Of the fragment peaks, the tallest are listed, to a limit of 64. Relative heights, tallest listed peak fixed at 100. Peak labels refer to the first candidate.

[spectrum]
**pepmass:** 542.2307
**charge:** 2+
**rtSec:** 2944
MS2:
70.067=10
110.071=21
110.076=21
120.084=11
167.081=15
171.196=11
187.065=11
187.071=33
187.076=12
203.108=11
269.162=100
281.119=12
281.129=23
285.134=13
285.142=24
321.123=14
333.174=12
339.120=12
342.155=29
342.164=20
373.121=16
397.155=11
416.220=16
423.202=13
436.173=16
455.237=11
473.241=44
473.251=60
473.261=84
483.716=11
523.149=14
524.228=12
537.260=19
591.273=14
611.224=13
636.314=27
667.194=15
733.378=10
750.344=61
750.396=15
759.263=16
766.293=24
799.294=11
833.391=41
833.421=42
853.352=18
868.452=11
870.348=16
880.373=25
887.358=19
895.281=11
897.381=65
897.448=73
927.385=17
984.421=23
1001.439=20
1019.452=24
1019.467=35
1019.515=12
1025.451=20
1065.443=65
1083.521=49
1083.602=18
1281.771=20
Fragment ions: y_2 +HL at 269.162, y_3 +F at 416.220, y_4 +G at 473.251, y_5 +Y at 636.314, y_6 +N at 750.344, y_7 +M[Oxidation] at 897.381, b_2 +GE at 187.071, b_5 +M[Oxidation]NY at 611.224, y_4-H2O at 455.237, y_7-CH4SO at 833.391, y_7-NH3 at 880.373, internal GFH at 342.155, immonium H at 110.071
Call: GEM[Oxidation]NYGFHL 99%
Formula: C48H66N12O15S; Precursor error: -2.1 ppm; Matched intensity: 32%; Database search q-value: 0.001; Protein match: Anaphase-promoting complex subunit 1 (ANAPC1, Q9H1A4); Organism: Homo sapiens; Neutral mass: 1082.447 Da; Order taken from the database: G1-E2, H8-L9

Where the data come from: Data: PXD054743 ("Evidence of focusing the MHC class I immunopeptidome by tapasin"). The biological source of the sample is Homo sapiens. Conditions of this sample: strain: LCL 721.220; material: B-lymphoblast cell line; genotype: HLA-B*44:05 W147A mutant with tapasin; extract: MHC class I immunoaffinity purified peptides, acid eluted; fraction: 4. The samples were not digested with a protease. Acquisition instrument: TripleTOF 5600.